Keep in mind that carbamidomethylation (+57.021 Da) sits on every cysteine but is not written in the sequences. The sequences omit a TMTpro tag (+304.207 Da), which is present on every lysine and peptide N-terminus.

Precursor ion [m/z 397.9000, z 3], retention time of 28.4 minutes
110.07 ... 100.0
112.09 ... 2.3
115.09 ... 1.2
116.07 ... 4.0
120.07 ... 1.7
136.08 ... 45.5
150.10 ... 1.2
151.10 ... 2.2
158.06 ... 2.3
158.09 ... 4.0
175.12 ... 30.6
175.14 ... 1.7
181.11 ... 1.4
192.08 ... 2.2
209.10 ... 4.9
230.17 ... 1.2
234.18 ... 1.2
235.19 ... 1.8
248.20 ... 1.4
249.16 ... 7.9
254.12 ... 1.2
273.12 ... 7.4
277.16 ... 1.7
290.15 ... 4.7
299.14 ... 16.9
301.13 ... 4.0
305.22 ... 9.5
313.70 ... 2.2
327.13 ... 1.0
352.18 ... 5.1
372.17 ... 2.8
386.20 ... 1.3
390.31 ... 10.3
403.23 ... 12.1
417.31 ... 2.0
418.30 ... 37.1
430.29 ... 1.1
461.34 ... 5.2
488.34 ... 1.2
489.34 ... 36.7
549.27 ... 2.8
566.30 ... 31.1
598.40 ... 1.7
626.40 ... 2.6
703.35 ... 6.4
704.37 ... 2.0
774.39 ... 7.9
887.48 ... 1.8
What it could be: {"LAHYIDR": 0.50, "IAHYLDR": 0.50}
Observed mass: 1190.678 Da
Explained peaks, assuming the first: 110.07 imm H, 112.09 imm R-NH3, 136.08 imm Y, 158.09 y1-NH3, 175.12 y1, 181.11 int. AH-CO, 209.10 int. AH, 249.16 int. YI-CO, 273.12 y2-NH3, 277.16 int. YI, 290.15 y2, 301.13 int. HY, 305.22 whole tag, 313.70 b3++, 352.18 y5++, 372.17 int. AHY, 386.20 y3-NH3, 390.31 a1, 403.23 y3, 418.30 b1, 461.34 a2, 489.34 b2, 549.27 y4-NH3, 566.30 y4, 598.40 a3, 626.40 b3, 703.35 y5, 774.39 y6

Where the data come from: This sample is of Mus musculus origin. The sample: material: medial prefrontal cortex. The sample was digested using trypsin. Instrument for these spectra: Orbitrap Fusion Lumos.